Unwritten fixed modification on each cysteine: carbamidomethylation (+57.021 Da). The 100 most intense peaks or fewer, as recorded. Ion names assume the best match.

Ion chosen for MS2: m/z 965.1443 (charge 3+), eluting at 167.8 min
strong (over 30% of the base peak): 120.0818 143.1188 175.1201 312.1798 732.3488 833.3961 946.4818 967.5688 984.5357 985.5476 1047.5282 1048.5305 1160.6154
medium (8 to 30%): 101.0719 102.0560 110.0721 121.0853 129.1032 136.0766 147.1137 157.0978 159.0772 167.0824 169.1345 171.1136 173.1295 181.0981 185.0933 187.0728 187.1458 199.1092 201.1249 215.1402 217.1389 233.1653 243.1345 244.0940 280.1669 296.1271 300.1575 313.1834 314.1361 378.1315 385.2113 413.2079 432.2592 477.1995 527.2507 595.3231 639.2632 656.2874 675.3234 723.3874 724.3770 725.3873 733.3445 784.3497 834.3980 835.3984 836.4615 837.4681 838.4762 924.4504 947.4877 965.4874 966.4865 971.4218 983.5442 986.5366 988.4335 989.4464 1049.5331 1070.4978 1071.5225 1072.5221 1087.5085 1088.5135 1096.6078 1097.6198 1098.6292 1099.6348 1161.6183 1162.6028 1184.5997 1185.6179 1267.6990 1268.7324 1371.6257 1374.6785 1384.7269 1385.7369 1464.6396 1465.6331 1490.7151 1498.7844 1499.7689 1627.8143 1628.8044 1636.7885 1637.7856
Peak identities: 175.1201 (y1 +R), 312.1798 (y2 +H), 675.3234 (y5 +TFD), 732.3488 (y6 +G), 833.3961 (y7 +T), 946.4818 (y8 +I), 1047.5282 (y9 +T), 1160.6154 (y10 +I), 1636.7885 (y14), 171.1136 (b2 +AV), 143.1188 (a2), 296.1271 (PSE-H2O internal), 314.1361 (PSE internal), 378.1315 (FDD internal), 413.2079 (VPSE internal), 477.1995 (VFDD internal), 527.2507 (PSEVN internal), 101.0719 (imm Q), 102.0560 (imm E), 110.0721 (imm H), 120.0818 (imm F), 121.0853 (imm F M+1), 313.1834 (y2 M+1), 834.3980 (y7 M+1), 835.3984 (y7 M+2), 947.4877 (y8 M+1), 1048.5305 (y9 M+1), 1049.5331 (y9 M+2), 1161.6183 (y10 M+1), 1637.7856 (y14 M+1)
Putative IDs:
1) AVPSEVNEQGFVFDDVITITGTFDHR, strong
Formula: C129H193N33O43 | Precursor mass error: +6.2 ppm | Bond coverage: 10 of 25 | Species: Candida albicans | Measured neutral mass: 2892.411 Da

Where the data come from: The origin of the sample is Candida albicans. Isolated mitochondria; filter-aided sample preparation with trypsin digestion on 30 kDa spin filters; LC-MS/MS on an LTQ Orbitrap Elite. Sample details: material: isolated mitochondria; extract: FASP trypsin digest. Protein cleavage by trypsin. Instrument: LTQ Orbitrap Elite; fragmentation: HCD.